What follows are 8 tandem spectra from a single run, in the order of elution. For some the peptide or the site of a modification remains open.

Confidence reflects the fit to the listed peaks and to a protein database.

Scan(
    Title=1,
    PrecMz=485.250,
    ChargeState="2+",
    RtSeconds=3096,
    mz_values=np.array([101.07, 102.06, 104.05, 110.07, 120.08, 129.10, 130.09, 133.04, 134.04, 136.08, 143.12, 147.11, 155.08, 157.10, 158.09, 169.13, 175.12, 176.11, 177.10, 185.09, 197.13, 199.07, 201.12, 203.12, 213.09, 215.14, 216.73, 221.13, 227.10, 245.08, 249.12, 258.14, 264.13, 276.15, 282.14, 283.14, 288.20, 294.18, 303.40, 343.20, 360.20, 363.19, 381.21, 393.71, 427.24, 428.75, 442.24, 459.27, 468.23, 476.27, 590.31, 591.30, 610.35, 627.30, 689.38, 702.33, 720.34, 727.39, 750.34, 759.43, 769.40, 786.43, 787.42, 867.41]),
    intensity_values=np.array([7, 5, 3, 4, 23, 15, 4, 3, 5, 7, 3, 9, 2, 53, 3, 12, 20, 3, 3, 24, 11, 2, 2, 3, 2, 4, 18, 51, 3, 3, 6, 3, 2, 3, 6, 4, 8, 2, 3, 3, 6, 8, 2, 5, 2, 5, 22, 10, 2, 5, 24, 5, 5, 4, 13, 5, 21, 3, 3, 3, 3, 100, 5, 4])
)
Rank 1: KDVPLGPED - 40%; else something else - 60%
Annotated peaks: immonium E (102.06) | y1 (134.04) | b2-NH3 (227.10) | y2-H2O (245.08) | b3 (343.20) | b6 (610.35) | y6 (627.30)

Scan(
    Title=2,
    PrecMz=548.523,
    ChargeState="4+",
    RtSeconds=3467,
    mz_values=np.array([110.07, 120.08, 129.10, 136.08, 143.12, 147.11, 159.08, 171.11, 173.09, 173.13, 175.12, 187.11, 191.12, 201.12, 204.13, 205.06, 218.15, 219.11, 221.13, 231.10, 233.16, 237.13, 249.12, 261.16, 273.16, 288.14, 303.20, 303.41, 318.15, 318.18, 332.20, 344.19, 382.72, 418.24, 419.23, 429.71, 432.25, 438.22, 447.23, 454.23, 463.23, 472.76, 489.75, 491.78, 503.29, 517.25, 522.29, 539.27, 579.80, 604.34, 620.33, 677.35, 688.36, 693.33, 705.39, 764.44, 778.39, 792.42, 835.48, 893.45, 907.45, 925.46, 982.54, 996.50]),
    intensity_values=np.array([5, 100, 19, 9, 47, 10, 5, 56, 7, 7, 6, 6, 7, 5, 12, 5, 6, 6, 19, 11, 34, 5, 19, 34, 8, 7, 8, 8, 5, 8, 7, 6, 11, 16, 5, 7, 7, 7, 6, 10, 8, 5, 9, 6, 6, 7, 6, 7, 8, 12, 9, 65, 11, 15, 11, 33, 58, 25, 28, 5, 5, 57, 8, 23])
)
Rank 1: ESKEEETSIDVAGKPN(deam)EVTK - 35%; else something else - 65%
Annotated peaks: y1-H2O (129.10) | y1 (147.11) | b3++ (173.09) | y9++ (472.76) | b9++ (517.25) | y10++ (522.29) | y11++ (579.80) | y6 (688.36)

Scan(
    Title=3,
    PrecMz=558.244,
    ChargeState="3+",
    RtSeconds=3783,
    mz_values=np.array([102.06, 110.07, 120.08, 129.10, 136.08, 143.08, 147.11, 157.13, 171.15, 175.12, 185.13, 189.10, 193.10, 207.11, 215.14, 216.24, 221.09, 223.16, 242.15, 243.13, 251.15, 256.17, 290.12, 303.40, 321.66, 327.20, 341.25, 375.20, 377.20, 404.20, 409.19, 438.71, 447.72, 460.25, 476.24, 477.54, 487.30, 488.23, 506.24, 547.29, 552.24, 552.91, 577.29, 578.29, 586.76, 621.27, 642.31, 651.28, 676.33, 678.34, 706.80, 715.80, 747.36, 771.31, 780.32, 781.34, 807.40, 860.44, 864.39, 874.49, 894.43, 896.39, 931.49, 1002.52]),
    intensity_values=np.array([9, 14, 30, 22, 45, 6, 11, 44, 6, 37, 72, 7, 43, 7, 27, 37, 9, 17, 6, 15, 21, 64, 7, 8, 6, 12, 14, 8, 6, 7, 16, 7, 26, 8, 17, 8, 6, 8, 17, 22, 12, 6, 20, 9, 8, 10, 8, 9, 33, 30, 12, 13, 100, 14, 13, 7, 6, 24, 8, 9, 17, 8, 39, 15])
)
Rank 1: LEEEGQSLKDEMAR + a calcium ion in place of two protons (+37.947 Da) (site open) - 90%
Annotated peaks: immonium E (102.06) | y1 (175.12) | y3++ (189.10) | a2 (215.14) | b2 (243.13) | y3 (377.20) | y12+++ (477.54) | y4-H2O (488.23) | y4 (506.24) | p-H2O+++ (552.24) | y5 (621.27) | y11++ (651.28) | y12-H2O++ (706.80) | y12++ (715.80) | y13-H2O++ (771.31) | y13++ (780.32)

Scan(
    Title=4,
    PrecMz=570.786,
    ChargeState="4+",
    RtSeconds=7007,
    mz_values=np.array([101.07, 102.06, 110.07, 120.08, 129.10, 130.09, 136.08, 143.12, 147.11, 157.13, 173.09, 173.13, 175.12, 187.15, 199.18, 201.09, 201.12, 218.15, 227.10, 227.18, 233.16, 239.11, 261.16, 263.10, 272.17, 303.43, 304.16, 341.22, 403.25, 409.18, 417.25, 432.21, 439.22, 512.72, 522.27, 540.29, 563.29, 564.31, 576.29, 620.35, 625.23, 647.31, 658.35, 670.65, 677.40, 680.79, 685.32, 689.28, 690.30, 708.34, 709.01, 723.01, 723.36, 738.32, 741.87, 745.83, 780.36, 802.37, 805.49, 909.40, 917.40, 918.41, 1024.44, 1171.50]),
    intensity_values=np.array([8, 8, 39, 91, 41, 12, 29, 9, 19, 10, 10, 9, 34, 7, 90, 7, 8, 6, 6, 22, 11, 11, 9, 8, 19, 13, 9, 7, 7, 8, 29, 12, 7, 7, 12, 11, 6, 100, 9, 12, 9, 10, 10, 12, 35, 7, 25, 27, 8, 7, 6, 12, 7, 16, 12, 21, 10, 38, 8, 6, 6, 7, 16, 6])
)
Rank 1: IIAEGANGPTTPEADKIFLER, carrying a calcium ion in place of two protons (+37.947 Da) at an undetermined site - 40%; else something else - 60%
Annotated peaks: immonium E (102.06) | immonium F (120.08) | int(EA-CO) (173.09) | y1 (175.12) | a2 (199.18) | int(EA) (201.09) | int(PE) (227.10) | b2 (227.18) | int(IF-CO) (233.16) | int(IF) (261.16) | y2 (304.16) | y6++ (403.25) | y3 (417.25) | y15+++ (563.29) | y4 (564.31) | y5 (677.40) | y19+++ (685.32) | y20+++ (723.01) | b16++ (802.37) | y6 (805.49)

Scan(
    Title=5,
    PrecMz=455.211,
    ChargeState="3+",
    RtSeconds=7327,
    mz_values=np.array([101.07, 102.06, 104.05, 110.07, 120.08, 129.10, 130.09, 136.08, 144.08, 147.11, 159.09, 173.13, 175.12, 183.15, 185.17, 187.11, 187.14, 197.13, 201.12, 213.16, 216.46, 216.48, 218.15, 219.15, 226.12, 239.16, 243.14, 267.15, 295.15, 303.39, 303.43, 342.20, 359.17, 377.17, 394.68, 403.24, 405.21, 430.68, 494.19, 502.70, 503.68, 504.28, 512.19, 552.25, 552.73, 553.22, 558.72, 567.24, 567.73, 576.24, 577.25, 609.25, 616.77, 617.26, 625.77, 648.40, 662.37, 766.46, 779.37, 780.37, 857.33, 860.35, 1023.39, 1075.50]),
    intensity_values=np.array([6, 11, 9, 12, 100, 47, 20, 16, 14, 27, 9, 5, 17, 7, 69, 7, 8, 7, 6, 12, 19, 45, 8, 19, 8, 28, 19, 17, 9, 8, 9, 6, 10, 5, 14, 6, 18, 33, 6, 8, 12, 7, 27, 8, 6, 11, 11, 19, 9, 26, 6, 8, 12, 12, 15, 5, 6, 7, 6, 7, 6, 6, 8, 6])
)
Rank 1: LVFFAEDVGSNK, carrying a calcium ion in place of two protons (+37.947 Da) at an undetermined site - 90%
Annotated peaks: immonium F (120.08) | y1-H2O (129.10) | y1-NH3 (130.09) | y1 (147.11) | a2 (185.17) | b2 (213.16) | y4 (405.21) | y9-NH3++ (494.19) | y9++ (502.70) | y5 (504.28) | y10-H2O++ (567.24) | y10-NH3++ (567.73) | y10++ (576.24) | y11-H2O++ (616.77) | y11-NH3++ (617.26) | y11++ (625.77) | y8 (857.33) | b7 (860.35)

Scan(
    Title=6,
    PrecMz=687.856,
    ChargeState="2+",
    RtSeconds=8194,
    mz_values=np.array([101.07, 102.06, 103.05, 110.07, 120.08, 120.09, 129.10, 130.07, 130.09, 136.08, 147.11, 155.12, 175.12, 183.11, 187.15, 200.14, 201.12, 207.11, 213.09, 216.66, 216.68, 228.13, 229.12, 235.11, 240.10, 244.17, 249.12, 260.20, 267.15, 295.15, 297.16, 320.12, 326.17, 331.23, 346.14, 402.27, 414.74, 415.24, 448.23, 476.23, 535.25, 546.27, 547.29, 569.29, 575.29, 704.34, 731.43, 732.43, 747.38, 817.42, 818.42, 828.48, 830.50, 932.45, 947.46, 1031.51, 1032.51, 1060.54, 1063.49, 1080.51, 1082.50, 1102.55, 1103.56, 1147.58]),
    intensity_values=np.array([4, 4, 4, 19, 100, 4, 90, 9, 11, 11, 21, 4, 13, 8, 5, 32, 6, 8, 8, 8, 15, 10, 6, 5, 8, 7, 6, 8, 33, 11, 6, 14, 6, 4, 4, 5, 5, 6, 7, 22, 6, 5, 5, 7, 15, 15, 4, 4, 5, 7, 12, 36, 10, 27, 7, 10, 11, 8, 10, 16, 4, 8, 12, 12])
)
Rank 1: NLSLEAIQLCDR - 85%; else something else - 15%
Annotated peaks: immonium Q (101.07) | immonium E (102.06) | y1 (175.12) | a2 (200.14) | b2 (228.13) | b3-H2O (297.16) | y6 (747.38) | y7 (818.42) | y8 (947.46) | y9 (1060.54) | y10 (1147.58)

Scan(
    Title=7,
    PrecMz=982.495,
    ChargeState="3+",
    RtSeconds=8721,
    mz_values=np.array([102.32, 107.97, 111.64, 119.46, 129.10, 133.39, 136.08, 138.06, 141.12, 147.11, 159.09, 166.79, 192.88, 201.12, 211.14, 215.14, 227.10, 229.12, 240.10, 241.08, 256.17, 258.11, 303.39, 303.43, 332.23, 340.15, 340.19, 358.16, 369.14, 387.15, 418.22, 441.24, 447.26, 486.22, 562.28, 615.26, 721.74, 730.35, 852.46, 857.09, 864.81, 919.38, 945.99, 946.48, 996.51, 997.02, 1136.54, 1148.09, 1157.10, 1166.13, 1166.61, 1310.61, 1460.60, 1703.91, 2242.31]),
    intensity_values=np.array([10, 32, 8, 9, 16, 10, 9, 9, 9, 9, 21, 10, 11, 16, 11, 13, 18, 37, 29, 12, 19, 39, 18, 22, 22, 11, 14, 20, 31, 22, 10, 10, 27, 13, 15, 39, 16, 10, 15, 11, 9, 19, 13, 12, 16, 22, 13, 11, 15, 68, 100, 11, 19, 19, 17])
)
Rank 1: VEEQEPELTSTPNFVVEVIKN(deam)DDGKK - 60%; else VEEQEPELTSTPN(deam)FVVEVIKNDDGKK - 20%; else something else - 20%
Annotated peaks, assuming the first: y1-H2O (129.10) | y1 (147.11) | a2 (201.12) | b2 (229.12) | y3 (332.23) | b3-H2O (340.15) | int(PEL) (340.19) | b3 (358.16) | int(EEQ-H2O) (369.14) | int(EEQ) (387.15) | y4 (447.26) | b4 (486.22) | y5 (562.28) | b5 (615.26) | y17++ (945.99) | y18++ (996.51) | y21-H2O++ (1157.10) | y21++ (1166.13)

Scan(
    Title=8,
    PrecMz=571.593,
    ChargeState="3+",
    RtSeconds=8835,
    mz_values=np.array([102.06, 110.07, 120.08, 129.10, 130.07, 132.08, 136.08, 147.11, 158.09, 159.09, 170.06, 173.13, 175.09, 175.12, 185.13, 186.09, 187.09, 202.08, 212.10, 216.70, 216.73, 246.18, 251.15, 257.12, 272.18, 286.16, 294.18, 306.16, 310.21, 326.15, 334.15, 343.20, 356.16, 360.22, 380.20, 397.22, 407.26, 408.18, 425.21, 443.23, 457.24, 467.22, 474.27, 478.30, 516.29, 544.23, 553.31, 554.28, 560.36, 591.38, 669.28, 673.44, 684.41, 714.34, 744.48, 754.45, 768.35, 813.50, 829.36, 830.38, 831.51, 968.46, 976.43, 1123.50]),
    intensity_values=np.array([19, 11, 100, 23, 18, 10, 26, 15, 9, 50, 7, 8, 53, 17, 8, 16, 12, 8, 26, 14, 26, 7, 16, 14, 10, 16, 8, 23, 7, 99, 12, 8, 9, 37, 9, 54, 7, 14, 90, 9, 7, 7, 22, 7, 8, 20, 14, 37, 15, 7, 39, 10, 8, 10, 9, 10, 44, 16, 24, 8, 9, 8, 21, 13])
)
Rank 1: FWNAAFFDAVHCER - 95%
Annotated peaks: immonium E (102.06) | immonium H (110.07) | immonium F (120.08) | y1-NH3 (158.09) | immonium W (159.09) | y1 (175.12) | int(NAA) (257.12) | a2 (306.16) | b2 (334.15) | y4 (544.23) | y6 (714.34) | y7 (829.36) | y8 (976.43) | y9 (1123.50)

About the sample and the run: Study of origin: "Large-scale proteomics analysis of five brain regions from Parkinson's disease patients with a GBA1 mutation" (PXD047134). The sample comes from Homo sapiens. The sample: material: brain tissue; clinical group: idiopathic Parkinson's disease. Digestion was done with trypsin. Instrument and fragmentation method: Q Exactive HF, HCD.